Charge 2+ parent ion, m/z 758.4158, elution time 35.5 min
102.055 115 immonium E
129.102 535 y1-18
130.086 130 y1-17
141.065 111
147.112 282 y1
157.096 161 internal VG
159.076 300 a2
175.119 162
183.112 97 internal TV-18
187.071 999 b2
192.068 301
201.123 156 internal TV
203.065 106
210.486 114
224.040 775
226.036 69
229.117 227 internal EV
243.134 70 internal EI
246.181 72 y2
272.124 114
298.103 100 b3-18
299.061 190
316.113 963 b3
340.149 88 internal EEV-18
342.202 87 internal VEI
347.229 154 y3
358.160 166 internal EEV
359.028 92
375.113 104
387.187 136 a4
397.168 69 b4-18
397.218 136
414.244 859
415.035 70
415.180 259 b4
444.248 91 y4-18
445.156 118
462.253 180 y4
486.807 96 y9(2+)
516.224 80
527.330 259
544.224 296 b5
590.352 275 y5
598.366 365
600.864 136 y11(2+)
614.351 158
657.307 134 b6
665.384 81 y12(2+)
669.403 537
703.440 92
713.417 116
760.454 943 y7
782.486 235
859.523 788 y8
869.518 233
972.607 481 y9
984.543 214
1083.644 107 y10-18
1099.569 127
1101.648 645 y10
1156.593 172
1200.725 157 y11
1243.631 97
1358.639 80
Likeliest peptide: GEEVEIVGIKDTVK 0.50; GEEVEIVGLKDTVK 0.50
I/L variants: identical fragment masses.
Measured neutral mass: 1514.817 Da

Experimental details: The proteins had been digested by trypsin. Spectra were acquired on Q Exactive HF.